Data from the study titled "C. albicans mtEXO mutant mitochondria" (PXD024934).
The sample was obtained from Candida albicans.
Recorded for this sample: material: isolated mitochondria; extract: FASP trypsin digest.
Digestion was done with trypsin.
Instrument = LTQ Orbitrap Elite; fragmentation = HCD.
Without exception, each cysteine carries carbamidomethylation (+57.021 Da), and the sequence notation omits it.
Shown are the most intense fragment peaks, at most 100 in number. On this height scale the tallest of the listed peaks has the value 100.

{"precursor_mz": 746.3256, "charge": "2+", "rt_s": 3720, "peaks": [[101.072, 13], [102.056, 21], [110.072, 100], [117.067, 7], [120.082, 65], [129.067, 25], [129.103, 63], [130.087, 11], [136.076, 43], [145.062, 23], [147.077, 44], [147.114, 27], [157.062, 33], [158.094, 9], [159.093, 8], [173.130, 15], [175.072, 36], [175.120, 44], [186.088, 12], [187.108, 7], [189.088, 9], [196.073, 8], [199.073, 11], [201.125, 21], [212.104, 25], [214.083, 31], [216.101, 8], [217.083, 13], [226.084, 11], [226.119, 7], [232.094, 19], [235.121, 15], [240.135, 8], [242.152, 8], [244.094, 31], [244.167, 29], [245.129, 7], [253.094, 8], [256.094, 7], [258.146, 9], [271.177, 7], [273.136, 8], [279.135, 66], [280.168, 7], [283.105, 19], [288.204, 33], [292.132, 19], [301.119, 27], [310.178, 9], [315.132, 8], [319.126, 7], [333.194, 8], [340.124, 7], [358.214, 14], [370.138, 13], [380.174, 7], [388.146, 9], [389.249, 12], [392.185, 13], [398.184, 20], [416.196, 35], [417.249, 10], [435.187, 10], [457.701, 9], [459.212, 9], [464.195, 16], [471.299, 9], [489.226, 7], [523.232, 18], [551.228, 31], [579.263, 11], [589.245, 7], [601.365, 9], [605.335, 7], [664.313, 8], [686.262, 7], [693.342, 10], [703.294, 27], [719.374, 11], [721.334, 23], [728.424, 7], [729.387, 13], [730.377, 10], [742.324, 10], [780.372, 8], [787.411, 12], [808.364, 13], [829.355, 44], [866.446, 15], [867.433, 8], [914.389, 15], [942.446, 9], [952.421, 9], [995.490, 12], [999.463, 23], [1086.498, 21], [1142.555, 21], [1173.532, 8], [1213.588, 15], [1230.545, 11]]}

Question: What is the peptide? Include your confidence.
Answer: SSSGSSGISYYHPY, probability 0.99

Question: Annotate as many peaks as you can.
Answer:
110.072	Imm-H
136.076	Imm-Y
147.077	a2
157.062	b2-H2O
175.072	b2
214.083	internal SSG-H2O
232.094	internal SSG
240.135	internal SGI-H2O
244.094	b3-H2O
258.146	internal SGI
279.135	y2
301.119	b4-H2O
319.126	b4
388.146	b5-H2O
398.184	y3-H2O
416.196	y3
464.195	internal YYH
551.228	internal SYYH
579.263	y4
742.324	y5
829.355	y6
942.446	y7
999.463	y8
1086.498	y9
1173.532	y10
1230.545	y11

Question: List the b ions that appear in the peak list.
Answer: b2 and b4.

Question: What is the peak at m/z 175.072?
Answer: The ion observed at m/z 175.072 is b2. It represents the first 2 residues (SS), charge 1+.